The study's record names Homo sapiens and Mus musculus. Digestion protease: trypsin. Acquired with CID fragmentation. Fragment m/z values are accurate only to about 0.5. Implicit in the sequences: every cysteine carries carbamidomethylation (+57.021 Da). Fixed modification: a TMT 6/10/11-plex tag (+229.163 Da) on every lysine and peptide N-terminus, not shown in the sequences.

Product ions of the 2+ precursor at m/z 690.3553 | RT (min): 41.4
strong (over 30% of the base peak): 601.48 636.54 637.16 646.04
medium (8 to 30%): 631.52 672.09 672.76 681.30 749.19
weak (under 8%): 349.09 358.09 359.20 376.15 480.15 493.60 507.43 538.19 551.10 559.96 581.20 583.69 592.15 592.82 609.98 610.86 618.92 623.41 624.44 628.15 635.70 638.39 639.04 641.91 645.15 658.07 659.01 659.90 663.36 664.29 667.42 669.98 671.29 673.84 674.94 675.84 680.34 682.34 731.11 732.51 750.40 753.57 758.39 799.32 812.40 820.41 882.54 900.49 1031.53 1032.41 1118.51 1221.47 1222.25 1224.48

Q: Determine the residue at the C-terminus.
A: Alanine, symbol A.

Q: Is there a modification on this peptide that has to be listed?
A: Nope.

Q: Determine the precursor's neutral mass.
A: Computed: 1378.696 Da. Method: (m/z − 1.00728) × 2.

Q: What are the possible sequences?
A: QTTAPATMSTAA 99%

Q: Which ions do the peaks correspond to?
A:
* 349.09 = y4
* 581.20 = y6
* 749.19 = y8
* 358.09 = b1
* 631.52 = b4
* 900.49 = b7
* 1031.53 = b8
* 681.30 = parent-H2O 2+
* 1032.41 = b8 isotope